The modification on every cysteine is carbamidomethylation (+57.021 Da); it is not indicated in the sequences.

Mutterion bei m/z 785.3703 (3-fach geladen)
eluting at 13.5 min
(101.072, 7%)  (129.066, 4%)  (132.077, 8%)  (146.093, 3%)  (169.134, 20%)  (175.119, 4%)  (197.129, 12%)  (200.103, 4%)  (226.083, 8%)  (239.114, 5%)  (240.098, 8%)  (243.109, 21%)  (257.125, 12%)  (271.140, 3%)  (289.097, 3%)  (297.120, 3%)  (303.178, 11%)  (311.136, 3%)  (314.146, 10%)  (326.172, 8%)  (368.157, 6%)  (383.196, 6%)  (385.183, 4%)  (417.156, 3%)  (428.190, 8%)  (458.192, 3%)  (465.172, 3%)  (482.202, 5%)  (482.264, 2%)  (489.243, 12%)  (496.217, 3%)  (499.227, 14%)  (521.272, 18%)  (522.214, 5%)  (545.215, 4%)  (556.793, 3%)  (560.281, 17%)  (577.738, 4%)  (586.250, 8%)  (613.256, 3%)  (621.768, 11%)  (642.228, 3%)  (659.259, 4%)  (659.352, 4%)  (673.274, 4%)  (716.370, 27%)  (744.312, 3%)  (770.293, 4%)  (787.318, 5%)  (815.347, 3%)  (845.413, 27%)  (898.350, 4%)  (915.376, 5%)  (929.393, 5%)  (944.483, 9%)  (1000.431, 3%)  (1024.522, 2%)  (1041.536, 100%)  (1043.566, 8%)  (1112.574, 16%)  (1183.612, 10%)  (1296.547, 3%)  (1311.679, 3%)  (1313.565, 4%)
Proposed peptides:
1) NQANACQQQQAAPVEGVAGEQR 0.99
Modified residues: only the fixed ones
Error: +2.6 ppm
Share of listed intensity explained: 82%
Cleavages seen: 19 of 21
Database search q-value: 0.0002
Precursor neutral mass: 2353.089 Da
Peaks accounted for:
(101.072, 7%)(Imm-Q)  (129.066, 4%)(internal-AG)  (132.077, 8%)(unknown)  (146.093, 3%)(unknown)  (169.134, 20%)(internal-PV-CO)  (175.119, 4%)(y1)  (197.129, 12%)(internal-PV)  (200.103, 4%)(internal-QA)  (226.083, 8%)(b2-NH3)  (239.114, 5%)(unknown)  (240.098, 8%)(unknown)  (243.109, 21%)(b2)  (257.125, 12%)(internal-QQ)  (271.140, 3%)(internal-QAA)  (289.097, 3%)(internal-CQ)  (297.120, 3%)(b3-NH3)  (303.178, 11%)(y2)  (311.136, 3%)(unknown)  (314.146, 10%)(b3)  (326.172, 8%)(internal-PVE)  (368.157, 6%)(unknown)  (383.196, 6%)(internal-PVEG)  (385.183, 4%)(internal-QQQ)  (417.156, 3%)(internal-CQQ)  (428.190, 8%)(b4)  (458.192, 3%)(unknown)  (465.172, 3%)(unknown)  (482.202, 5%)(b5-NH3)  (482.264, 2%)(internal-PVEGV)  (489.243, 12%)(y4)  (496.217, 3%)(unknown)  (499.227, 14%)(b5)  (521.272, 18%)(y10++)  (522.214, 5%)(unknown)  (545.215, 4%)(internal-CQQQ)  (556.793, 3%)(y11++)  (560.281, 17%)(y5)  (577.738, 4%)(unknown)  (586.250, 8%)(unknown)  (613.256, 3%)(unknown)  (621.768, 11%)(unknown)  (642.228, 3%)(b6-NH3)  (659.259, 4%)(b6)  (659.352, 4%)(y6)  (673.274, 4%)(unknown)  (716.370, 27%)(y7)  (744.312, 3%)(unknown)  (770.293, 4%)(b7-NH3)  (787.318, 5%)(b7)  (815.347, 3%)(unknown)  (845.413, 27%)(y8)  (898.350, 4%)(b8-NH3)  (915.376, 5%)(b8)  (929.393, 5%)(unknown)  (944.483, 9%)(y9)  (1000.431, 3%)(unknown)  (1024.522, 2%)(unknown)  (1041.536, 100%)(y10)  (1043.566, 8%)(unknown)  (1112.574, 16%)(y11)  (1183.612, 10%)(y12)  (1296.547, 3%)(b12-NH3)  (1311.679, 3%)(y13)  (1313.565, 4%)(b12)

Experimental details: Digest: trypsin. Which instrument? Q Exactive Plus.